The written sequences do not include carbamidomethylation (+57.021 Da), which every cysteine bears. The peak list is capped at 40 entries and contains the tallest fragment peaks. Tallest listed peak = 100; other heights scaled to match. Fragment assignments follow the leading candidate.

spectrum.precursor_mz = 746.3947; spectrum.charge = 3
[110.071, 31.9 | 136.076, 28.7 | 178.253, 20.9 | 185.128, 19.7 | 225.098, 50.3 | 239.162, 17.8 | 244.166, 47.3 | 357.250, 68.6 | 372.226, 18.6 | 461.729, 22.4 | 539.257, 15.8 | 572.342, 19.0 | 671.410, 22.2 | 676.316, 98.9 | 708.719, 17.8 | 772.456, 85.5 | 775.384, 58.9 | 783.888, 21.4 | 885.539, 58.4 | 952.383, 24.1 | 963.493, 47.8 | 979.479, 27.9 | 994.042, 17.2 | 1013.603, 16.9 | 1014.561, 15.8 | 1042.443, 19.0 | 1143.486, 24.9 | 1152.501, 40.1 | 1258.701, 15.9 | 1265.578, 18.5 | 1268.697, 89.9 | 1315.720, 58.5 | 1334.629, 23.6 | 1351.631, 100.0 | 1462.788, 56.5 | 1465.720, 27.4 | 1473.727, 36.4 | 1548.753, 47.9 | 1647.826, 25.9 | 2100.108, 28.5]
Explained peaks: [(244.166, "y2 +PK"), (372.226, "y3 +Q"), (572.342, "y5 +LS"), (671.410, "y6 +V"), (772.456, "y7 +T"), (885.539, "y8 +L"), (1013.603, "y9 +Q"), (1258.701, "y12 +SGT"), (1315.720, "y13 +G"), (1462.788, "y14 +F"), (2100.108, "y20"), (539.257, "b5"), (676.316, "b6 +H"), (775.384, "b7 +V"), (461.729, "b8^2 +F"), (979.479, "b9 +G"), (1465.720, "b14"), (783.888, "b15^2 +T"), (1334.629, "b13-18"), (1548.753, "b15-18"), (1647.826, "b16-18"), (110.071, "imm(H)")]
Proposed sequence: HNSVTHVFGSGTQLTVLSQPK 0.95
PTMs: none
Elemental formula: C98H157N29O31
Calculated monoisotopic mass: 2236.1600 Da
Error: +1.0 ppm
Intensity explained: 56%
Species: Homo sapiens
Measured neutral mass: 2236.162 Da
Residues the ladder does not order: N2-T5, S10-T12, L17-S18, P20-K21

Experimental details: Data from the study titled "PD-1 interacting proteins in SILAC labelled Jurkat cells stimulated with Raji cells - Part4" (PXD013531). The origin of the sample is Homo sapiens. Digestion: trypsin. Tandem mass spectra were obtained on Orbitrap Fusion Lumos. These are deconvoluted peaks, so an ion of higher charge, the precursor included, can appear at its 1+ m/z.